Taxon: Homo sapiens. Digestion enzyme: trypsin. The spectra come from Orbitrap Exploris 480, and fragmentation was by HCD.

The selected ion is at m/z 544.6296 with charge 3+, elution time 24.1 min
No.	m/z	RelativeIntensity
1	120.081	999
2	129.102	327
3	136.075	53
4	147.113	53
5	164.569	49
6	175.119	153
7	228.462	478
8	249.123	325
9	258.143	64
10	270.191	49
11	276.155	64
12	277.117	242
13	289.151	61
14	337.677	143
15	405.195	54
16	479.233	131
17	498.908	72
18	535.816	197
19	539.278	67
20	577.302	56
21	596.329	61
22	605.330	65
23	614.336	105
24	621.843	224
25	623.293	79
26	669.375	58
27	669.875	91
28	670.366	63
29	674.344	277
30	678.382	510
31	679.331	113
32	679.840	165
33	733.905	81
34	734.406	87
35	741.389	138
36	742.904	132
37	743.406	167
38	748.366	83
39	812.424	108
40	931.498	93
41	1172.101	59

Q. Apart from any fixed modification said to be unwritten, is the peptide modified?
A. Modifications to report: none.

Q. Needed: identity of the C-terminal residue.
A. Lysine [K].

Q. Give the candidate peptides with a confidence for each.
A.
1) FELGDGRKPVKEEK (confidence 99%)

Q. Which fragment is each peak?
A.
| m/z | ion |
|---|---|
| 147.113 | y1 |
| 276.155 | y2 |
| 405.195 | y3 |
| 535.816 | y9++ |
| 621.843 | y11++ |
| 678.382 | y12++ |
| 742.904 | y13++ |
| 277.117 | b2 |
| 614.336 | b11++ |
| 129.102 | y1-H2O |
| 258.143 | y2-H2O |
| 669.375 | y12-H2O++ |
| 733.905 | y13-H2O++ |
| 605.330 | b11-H2O++ |
| 249.123 | a2 |
| 120.081 | immonium F |
| 669.875 | y12-H2O++ iso1 |
| 734.406 | y13-H2O++ iso1 |
| 743.406 | y13++ iso1 |

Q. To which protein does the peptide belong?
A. Isoform SV1 of Cyclin-dependent kinase 11A (CDK11A, Q9UQ88-2), residues 241 to 254 (shared; other genes: 4).

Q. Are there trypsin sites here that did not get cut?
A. 2 left uncut: after R7 and K11.

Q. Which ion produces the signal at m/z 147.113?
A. That's y1 at m/z 147.113, in other words the last residue (K), charge 1+.